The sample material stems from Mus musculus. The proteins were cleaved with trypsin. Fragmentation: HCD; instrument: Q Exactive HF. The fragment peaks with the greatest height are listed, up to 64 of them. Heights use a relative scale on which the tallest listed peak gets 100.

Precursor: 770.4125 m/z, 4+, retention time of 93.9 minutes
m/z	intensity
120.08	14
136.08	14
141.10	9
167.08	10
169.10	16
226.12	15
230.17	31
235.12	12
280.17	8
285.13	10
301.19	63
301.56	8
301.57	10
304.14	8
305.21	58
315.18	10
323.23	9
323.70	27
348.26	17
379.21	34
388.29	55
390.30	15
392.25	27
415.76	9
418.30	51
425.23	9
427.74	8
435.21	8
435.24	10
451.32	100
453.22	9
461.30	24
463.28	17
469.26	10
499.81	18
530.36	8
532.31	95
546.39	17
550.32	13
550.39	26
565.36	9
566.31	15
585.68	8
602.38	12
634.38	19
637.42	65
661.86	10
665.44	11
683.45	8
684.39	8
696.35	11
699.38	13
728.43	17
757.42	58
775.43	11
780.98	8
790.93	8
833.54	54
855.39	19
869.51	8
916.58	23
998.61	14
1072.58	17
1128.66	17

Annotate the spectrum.
451.32 y1
550.39 y2
637.42 y3
833.54 y5
392.25 b1
463.28 b2
855.39 b5
916.58 y6-98
1128.66 y8-98
780.98 y9-98^2+
532.31 b3-98
757.42 b5-98
1072.58 b8-98
661.86 b10-98^2+
141.10 int. PA-28
169.10 int. PA
226.12 int. PQ
285.13 int. FH
453.22 int. PAFH
530.36 int. K[TMTpro]P
546.39 int. LK[TMTpro]
566.31 int. PAFHL
683.45 int. HLK[TMTpro]
998.61 int. PAFHLK[TMTpro]
120.08 imm(F)
305.21 tag ion

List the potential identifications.
[TMTpro]-SAS[Phospho]PQPAFHLK[TMTpro]PDT[Phospho]PVSVK[TMTpro]
Posterior probability: 0.99
Other possibilities: none